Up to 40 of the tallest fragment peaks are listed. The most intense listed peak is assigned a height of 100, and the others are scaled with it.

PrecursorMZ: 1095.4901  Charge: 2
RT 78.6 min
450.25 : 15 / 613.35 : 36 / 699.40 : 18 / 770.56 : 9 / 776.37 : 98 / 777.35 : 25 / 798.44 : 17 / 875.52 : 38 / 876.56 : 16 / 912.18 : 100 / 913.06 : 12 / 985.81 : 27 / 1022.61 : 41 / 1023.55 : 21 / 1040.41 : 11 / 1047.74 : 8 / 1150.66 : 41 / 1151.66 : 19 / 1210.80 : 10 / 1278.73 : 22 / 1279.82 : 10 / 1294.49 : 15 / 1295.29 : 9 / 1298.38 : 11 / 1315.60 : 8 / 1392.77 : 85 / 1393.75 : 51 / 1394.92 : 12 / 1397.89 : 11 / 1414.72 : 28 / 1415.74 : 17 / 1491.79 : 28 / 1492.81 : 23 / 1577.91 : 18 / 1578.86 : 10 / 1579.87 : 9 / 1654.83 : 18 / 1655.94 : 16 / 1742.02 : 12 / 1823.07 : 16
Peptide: GYFPAYVNQQFVYYC[+57.0215]DR
Certainty: firm
Chemical formula: C103H136N24O28S | Calculated mass: 2188.9677 Da | Precursor mass error: -0.9 ppm | Matched intensity: 86% | Backbone bonds with an ion: 12 of 16 | Neutral mass: 2188.966 Da
Fragment assignments:
450.25 : 15 <y3> / 613.35 : 36 <y4> / 699.40 : 18 <b6> / 770.56 : 9 <a7> / 776.37 : 98 <y5> / 777.35 : 25 <y5 iso1> / 798.44 : 17 <b7> / 875.52 : 38 <y6> / 876.56 : 16 <y6 iso1> / 912.18 : 100 <y14^2+> / 913.06 : 12 <unassigned> / 985.81 : 27 <y15^2+> / 1022.61 : 41 <y7> / 1023.55 : 21 <unassigned> / 1040.41 : 11 <b9> / 1047.74 : 8 <unassigned> / 1150.66 : 41 <y8> / 1151.66 : 19 <unassigned> / 1210.80 : 10 <unassigned> / 1278.73 : 22 <y9> / 1279.82 : 10 <y9 iso1> / 1294.49 : 15 <unassigned> / 1295.29 : 9 <unassigned> / 1298.38 : 11 <unassigned> / 1315.60 : 8 <b11> / 1392.77 : 85 <y10> / 1393.75 : 51 <y10 iso1> / 1394.92 : 12 <unassigned> / 1397.89 : 11 <b12-NH3> / 1414.72 : 28 <b12> / 1415.74 : 17 <b12 iso1> / 1491.79 : 28 <y11> / 1492.81 : 23 <y11 iso1> / 1577.91 : 18 <b13> / 1578.86 : 10 <b13 iso1> / 1579.87 : 9 <unassigned> / 1654.83 : 18 <y12> / 1655.94 : 16 <y12 iso1> / 1742.02 : 12 <unassigned> / 1823.07 : 16 <y14>

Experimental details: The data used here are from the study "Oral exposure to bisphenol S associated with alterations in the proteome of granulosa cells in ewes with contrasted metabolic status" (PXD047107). Sample species: Ovis aries. Sample conditions: strain: Ile-de-France; material: granulosa cells from preovulatory follicles; fraction: gel band 1. Protein digestion was performed with trypsin. Instrument | LTQ Orbitrap Velos. Low-resolution MS/MS; allow 0.5 m/z on fragment masses.